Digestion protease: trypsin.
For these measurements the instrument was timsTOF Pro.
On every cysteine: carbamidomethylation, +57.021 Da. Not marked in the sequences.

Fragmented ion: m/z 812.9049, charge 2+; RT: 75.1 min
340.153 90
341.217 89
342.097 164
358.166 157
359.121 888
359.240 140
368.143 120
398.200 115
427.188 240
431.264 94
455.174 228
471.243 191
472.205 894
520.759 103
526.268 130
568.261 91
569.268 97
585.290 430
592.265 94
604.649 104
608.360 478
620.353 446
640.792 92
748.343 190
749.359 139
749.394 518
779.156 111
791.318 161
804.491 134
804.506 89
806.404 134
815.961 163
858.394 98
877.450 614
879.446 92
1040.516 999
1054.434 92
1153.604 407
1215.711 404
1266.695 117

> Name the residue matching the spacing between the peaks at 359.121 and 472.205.
Gap 113.084: leucine or isoleucine (L/I), residue mass 113.084.

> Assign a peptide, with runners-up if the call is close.
  NDELLYQEFNALR - almost certain, 99%

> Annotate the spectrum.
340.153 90 none
341.217 89 none
342.097 164 b3-NH3
358.166 157 none
359.121 888 b3
359.240 140 y3
368.143 120 none
398.200 115 none
427.188 240 none
431.264 94 none
455.174 228 b4-NH3
471.243 191 int. DELL
472.205 894 b4
520.759 103 y8++
526.268 130 none
568.261 91 b5-NH3
569.268 97 none
585.290 430 b5
592.265 94 none
604.649 104 none
608.360 478 none
620.353 446 y5
640.792 92 none
748.343 190 b6
749.359 139 none
749.394 518 y6
779.156 111 none
791.318 161 none
804.491 134 none
804.506 89 none
806.404 134 none
815.961 163 none
858.394 98 b7-H2O
877.450 614 y7
879.446 92 none
1040.516 999 y8
1054.434 92 none
1153.604 407 y9
1215.711 404 none
1266.695 117 y10

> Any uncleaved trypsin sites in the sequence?
Zero missed sites.

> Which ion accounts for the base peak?
mz=1040.516; ion=y8; description=the last 8 residues (YQEFNALR), charge 1+

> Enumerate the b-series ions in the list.
b3, b4, b5 and b6.

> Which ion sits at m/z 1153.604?
m/z 1153.604 is due to y9, that is, the last 9 residues (LYQEFNALR), charge 1+.